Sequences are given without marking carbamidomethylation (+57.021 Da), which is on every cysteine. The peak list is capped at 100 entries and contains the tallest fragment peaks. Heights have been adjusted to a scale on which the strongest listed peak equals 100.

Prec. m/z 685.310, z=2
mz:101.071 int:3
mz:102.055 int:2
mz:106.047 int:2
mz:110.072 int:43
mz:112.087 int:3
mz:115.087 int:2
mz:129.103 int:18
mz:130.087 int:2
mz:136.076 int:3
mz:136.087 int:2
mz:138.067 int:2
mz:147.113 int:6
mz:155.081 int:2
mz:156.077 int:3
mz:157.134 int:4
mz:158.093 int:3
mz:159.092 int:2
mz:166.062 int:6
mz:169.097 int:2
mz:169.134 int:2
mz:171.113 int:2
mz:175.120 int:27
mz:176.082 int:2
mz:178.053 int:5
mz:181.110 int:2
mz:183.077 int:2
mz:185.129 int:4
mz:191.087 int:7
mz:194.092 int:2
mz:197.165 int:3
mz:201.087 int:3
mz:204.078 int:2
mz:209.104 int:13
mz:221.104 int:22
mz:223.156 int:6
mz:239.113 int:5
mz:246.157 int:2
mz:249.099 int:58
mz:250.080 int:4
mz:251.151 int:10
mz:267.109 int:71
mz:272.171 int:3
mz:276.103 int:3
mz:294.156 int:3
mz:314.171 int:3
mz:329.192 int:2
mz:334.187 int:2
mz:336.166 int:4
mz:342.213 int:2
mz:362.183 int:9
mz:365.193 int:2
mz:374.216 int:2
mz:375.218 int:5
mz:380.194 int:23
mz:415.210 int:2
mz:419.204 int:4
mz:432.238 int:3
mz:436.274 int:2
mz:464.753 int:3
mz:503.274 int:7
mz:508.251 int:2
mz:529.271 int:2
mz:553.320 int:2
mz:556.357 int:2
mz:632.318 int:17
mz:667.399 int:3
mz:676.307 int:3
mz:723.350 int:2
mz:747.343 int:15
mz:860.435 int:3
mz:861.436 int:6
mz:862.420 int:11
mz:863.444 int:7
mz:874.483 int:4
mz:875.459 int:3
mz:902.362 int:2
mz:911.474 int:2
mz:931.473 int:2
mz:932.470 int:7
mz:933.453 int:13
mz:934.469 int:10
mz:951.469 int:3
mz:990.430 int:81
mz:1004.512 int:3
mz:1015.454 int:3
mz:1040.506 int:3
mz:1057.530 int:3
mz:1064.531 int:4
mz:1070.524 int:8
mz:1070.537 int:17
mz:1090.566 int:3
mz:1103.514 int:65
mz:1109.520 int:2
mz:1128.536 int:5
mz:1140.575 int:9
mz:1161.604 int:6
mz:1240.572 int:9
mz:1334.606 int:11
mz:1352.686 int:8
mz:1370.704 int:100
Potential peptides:
1) EHLGADDEAWAR, high
Theoretical neutral mass: 1368.6058 Da
Share of listed intensity explained: 53%
Bond coverage: 10 of 11
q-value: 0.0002
Source protein: 2OG-Fe dioxygenase family protein (SRIMR7_09500, A0ABY3YYJ8)
Species: Streptomyces rimosus
Ions assigned:
102.055 a1
110.072 immonium H
112.087 immonium R-NH3
158.093 y1-NH3
159.092 immonium W
171.113 LG internal
175.120 y1
183.077 EA-H2O internal
201.087 EA internal
223.156 HL-CO internal
239.113 a2
246.157 y2
249.099 b2-H2O
251.151 HL internal
267.109 b2
362.183 b3-H2O
380.194 b3
415.210 y3-NH3
419.204 b4-H2O
432.238 y3
503.274 y4
508.251 b5
632.318 y5
676.307 parent-H2O^2
747.343 y6
990.430 y9
1103.514 y10
1240.572 y11

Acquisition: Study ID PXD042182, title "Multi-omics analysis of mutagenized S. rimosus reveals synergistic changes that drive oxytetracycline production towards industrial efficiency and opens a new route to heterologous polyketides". Origin (species): Streptomyces rimosus subsp. rimosus. Sample conditions: material: cells. Protease: trypsin. MS used: Q Exactive HF. Note that fragments of known charge are reported as if singly charged.